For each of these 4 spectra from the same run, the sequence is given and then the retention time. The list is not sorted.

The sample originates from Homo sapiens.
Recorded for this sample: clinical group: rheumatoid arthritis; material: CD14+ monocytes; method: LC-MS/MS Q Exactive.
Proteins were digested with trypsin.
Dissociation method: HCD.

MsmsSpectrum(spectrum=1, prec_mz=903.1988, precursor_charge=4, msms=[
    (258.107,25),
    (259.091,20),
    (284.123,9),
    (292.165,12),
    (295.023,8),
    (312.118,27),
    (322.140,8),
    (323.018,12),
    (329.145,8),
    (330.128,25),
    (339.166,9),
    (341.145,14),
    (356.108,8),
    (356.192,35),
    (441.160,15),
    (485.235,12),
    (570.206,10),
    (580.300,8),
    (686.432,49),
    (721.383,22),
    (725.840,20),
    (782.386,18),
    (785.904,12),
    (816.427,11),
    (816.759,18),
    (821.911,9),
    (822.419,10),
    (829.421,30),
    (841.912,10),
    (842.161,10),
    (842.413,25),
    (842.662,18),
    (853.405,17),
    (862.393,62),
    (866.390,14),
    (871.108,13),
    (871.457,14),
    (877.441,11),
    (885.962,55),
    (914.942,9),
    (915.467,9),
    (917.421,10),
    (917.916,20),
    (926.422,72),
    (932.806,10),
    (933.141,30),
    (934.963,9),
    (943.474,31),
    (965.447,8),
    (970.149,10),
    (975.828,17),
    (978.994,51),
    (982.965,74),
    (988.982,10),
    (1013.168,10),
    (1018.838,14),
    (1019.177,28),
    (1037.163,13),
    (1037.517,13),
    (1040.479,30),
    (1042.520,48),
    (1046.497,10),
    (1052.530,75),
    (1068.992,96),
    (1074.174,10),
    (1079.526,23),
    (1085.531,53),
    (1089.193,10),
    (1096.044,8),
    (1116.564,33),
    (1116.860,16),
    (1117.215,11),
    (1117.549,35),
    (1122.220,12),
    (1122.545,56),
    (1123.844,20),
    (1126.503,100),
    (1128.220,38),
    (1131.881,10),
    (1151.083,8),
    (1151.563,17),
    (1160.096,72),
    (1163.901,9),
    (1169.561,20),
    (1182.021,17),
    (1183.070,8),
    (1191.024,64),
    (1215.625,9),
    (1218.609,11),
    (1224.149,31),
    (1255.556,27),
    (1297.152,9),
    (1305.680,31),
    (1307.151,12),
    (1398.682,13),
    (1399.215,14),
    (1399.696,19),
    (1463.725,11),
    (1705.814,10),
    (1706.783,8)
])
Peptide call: NLQEAEEWYKSKFADLSEAANRNNDALRQAK
Confidence: 0.99
Not ruled out: -
Annotated peaks: y6 (686.432) | y13²⁺ (721.383) | y14²⁺ (785.904) | y15²⁺ (829.421) | y16²⁺ (885.962) | y17²⁺ (943.474) | y18²⁺ (978.994) | y19²⁺ (1052.530) | y20²⁺ (1116.564) | y21²⁺ (1160.096) | y22²⁺ (1224.149) | y22³⁺ (816.427) | y23²⁺ (1305.680) | y24³⁺ (932.806) | y25³⁺ (975.828) | y26³⁺ (1018.838) | y27³⁺ (1042.520) | y28³⁺ (1085.531) | y29³⁺ (1128.220) | b3 (356.192) | b4 (485.235) | y16-NH3²⁺ (877.441) | y17-NH3²⁺ (934.963) | y21-H2O²⁺ (1151.083) | y21-NH3²⁺ (1151.563) | y22-NH3²⁺ (1215.625) | y23-NH3²⁺ (1297.152) | b3-NH3 (339.166) | int. EAE-H2O (312.118) | int. QEA (329.145) | int. EAE (330.128) | y22³⁺ isotope (816.759) | y24³⁺ isotope (933.141) | y26³⁺ isotope (1019.177)
RT (min): 66.5

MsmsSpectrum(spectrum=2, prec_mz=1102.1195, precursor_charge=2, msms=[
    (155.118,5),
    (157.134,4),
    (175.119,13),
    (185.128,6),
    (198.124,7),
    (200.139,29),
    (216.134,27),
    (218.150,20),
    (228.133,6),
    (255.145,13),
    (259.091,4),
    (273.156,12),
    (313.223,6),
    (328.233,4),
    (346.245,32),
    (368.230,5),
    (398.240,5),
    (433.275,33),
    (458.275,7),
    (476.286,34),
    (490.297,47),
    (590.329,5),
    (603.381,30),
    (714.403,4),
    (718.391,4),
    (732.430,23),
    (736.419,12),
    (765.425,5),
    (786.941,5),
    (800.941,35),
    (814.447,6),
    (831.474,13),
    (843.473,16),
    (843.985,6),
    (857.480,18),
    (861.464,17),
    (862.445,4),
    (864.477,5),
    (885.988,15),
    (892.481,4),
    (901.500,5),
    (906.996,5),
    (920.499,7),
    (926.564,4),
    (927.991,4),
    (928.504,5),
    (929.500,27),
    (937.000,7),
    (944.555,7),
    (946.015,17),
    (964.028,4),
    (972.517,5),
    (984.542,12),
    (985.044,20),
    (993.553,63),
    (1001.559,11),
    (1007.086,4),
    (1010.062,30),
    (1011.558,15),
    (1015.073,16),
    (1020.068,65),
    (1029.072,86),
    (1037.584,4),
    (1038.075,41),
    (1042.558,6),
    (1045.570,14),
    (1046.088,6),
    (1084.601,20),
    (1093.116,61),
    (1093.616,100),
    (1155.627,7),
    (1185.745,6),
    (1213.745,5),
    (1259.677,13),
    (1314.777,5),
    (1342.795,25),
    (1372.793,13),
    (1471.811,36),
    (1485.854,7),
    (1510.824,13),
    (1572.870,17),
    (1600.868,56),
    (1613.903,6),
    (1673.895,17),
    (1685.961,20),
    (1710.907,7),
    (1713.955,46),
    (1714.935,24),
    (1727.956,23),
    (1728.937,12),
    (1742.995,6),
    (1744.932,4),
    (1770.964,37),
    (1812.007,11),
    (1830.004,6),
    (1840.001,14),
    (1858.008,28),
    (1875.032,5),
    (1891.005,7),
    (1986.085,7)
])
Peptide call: LAKYNQLLRIEEELGSKAK
Confidence: 0.99
Not ruled out: -
Annotated peaks: y2 (218.150) | y3 (346.245) | y4 (433.275) | y5 (490.297) | y6 (603.381) | y7 (732.430) | y8 (861.464) | y11 (1259.677) | y12 (1372.793) | y13 (1485.854) | y14 (1613.903) | y15 (1727.956) | y15²⁺ (864.477) | y16 (1891.005) | y16²⁺ (946.015) | y17²⁺ (1010.062) | y18²⁺ (1045.570) | b2 (185.128) | b3 (313.223) | b4 (476.286) | b5 (590.329) | b6 (718.391) | b7 (831.474) | b8 (944.555) | b10 (1213.745) | b11 (1342.795) | b12 (1471.811) | b12²⁺ (736.419) | b13 (1600.868) | b13²⁺ (800.941) | b14 (1713.955) | b14²⁺ (857.480) | b15 (1770.964) | b15²⁺ (885.988) | b16 (1858.008) | b16²⁺ (929.500) | b17 (1986.085) | b17²⁺ (993.553) | b18²⁺ (1029.072) | y2-H2O (200.139) | y3-H2O (328.233) | y7-H2O (714.403) | y15-NH3 (1710.907) | y16-H2O²⁺ (937.000) | y17-NH3²⁺ (1001.559) | b4-H2O (458.275) | b7-NH3 (814.447) | b16-H2O (1840.001) | b16-H2O²⁺ (920.499) | b17-H2O²⁺ (984.542) | b17-NH3²⁺ (985.044) | b18-H2O²⁺ (1020.068) | a2 (157.134) | a10 (1185.745) | a13 (1572.870) | a14 (1685.961) | a16 (1830.004) | precursor-H2O²⁺ (1093.116) | precursor-NH3²⁺ (1093.616) | int. SK-H2O (198.124) | int. SK (216.134) | int. GSK-H2O (255.145) | int. EE (259.091) | int. GSK (273.156)
RT (min): 52.4

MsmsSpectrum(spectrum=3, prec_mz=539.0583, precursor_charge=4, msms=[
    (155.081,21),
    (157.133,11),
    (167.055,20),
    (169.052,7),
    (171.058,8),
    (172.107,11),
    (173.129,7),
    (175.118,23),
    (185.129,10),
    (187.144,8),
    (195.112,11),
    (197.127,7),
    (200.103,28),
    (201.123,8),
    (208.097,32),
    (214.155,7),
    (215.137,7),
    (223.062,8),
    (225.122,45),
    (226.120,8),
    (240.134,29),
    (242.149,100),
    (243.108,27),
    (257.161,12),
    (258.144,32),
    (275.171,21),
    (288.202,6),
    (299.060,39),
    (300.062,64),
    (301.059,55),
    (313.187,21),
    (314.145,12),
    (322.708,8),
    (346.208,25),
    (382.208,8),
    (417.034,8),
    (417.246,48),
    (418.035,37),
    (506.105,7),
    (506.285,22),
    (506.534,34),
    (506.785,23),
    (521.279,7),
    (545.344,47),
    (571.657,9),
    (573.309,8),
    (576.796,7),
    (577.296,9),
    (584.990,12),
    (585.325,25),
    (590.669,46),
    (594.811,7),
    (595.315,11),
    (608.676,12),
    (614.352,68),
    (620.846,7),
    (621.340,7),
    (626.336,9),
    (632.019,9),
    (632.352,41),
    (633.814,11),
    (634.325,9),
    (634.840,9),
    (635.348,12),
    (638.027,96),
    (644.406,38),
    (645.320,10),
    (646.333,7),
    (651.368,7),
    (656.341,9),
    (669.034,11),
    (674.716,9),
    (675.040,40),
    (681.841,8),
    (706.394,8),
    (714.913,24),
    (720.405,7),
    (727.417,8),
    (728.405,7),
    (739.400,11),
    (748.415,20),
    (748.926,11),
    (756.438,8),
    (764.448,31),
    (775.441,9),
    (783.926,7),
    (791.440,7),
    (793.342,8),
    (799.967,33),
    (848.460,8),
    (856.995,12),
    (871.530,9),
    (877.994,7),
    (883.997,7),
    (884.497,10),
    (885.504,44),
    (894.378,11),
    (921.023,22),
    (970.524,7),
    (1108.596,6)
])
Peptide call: LQAAGNAVKRASDNLVKAAQK
Confidence: 0.99
Not ruled out: -
Annotated peaks: y2 (275.171) | y3 (346.208) | y4 (417.246) | y5 (545.344) | y6 (644.406) | y6²⁺ (322.708) | y8 (871.530) | y13²⁺ (714.913) | y14²⁺ (764.448) | y15²⁺ (799.967) | y16²⁺ (856.995) | y16³⁺ (571.657) | y17²⁺ (885.504) | y17³⁺ (590.669) | y18²⁺ (921.023) | y18³⁺ (614.352) | y19³⁺ (638.027) | b2 (242.149) | b3 (313.187) | b7 (626.336) | y2-H2O (257.161) | y2-NH3 (258.144) | y13-NH3²⁺ (706.394) | b2-NH3 (225.122) | a2 (214.155) | int. QA-CO (172.107) | int. QA (200.103) | int. AGN (243.108) | int. AAGN (314.145)
RT (min): 29.8

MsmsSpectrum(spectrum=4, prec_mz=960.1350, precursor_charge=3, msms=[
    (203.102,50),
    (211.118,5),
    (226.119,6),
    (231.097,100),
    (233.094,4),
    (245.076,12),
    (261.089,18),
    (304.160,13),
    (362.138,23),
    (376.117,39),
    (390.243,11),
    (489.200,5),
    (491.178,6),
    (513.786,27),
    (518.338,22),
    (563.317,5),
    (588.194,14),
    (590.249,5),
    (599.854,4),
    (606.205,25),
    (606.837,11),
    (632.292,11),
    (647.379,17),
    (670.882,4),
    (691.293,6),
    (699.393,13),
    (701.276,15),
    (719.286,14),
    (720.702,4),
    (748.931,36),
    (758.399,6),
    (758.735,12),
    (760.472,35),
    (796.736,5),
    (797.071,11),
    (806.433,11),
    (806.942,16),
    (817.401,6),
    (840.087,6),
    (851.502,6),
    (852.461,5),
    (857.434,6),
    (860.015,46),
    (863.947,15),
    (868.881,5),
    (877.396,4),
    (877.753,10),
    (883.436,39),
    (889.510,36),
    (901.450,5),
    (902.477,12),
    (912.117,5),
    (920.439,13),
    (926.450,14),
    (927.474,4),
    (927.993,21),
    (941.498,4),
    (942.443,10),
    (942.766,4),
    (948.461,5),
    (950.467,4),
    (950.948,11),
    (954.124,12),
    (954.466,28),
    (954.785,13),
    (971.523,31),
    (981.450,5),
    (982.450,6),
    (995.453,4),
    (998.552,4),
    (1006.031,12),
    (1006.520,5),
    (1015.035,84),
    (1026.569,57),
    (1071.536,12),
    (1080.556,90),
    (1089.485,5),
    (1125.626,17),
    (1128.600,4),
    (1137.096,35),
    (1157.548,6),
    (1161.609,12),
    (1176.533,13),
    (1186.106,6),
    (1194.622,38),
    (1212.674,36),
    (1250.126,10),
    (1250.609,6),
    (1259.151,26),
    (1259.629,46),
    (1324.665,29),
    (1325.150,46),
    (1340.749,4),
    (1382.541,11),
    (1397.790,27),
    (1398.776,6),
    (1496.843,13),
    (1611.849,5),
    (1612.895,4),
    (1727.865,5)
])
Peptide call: TEMEDLMSSKDDVGKSVHELEKSKR
Confidence: 0.99
Not ruled out: -
Annotated peaks: y3 (390.243) | y4 (518.338) | y5 (647.379) | y6 (760.472) | y7 (889.510) | y8 (1026.569) | y8²⁺ (513.786) | y9 (1125.626) | y9²⁺ (563.317) | y10 (1212.674) | y10²⁺ (606.837) | y11 (1340.749) | y11²⁺ (670.882) | y12 (1397.790) | y12²⁺ (699.393) | y13 (1496.843) | y13²⁺ (748.931) | y14 (1611.849) | y14²⁺ (806.433) | y15²⁺ (863.947) | y16²⁺ (927.993) | y17²⁺ (971.523) | y18²⁺ (1015.035) | y19²⁺ (1080.556) | y20²⁺ (1137.096) | y21²⁺ (1194.622) | y22²⁺ (1259.151) | y23²⁺ (1324.665) | y23³⁺ (883.436) | y24³⁺ (926.450) | b2 (231.097) | b3 (362.138) | b4 (491.178) | b5 (606.205) | b6 (719.286) | b12 (1382.541) | b16²⁺ (877.396) | b18²⁺ (995.453) | y18-H2O²⁺ (1006.031) | y18-NH3²⁺ (1006.520) | y19-H2O²⁺ (1071.536) | y20-NH3²⁺ (1128.600) | y21-NH3²⁺ (1186.106) | y22-H2O²⁺ (1250.126) | y22-NH3²⁺ (1250.609) | b5-H2O (588.194) | b6-H2O (701.276) | b16-NH3²⁺ (868.881) | a2 (203.102) | a6 (691.293) | precursor-H2O³⁺ (954.124) | precursor-NH3³⁺ (954.466) | int. EM-CO (233.094) | int. ED (245.076) | int. EM (261.089) | int. MED (376.117) | int. MEDL (489.200) | y14²⁺ isotope (806.942)
RT (min): 41.0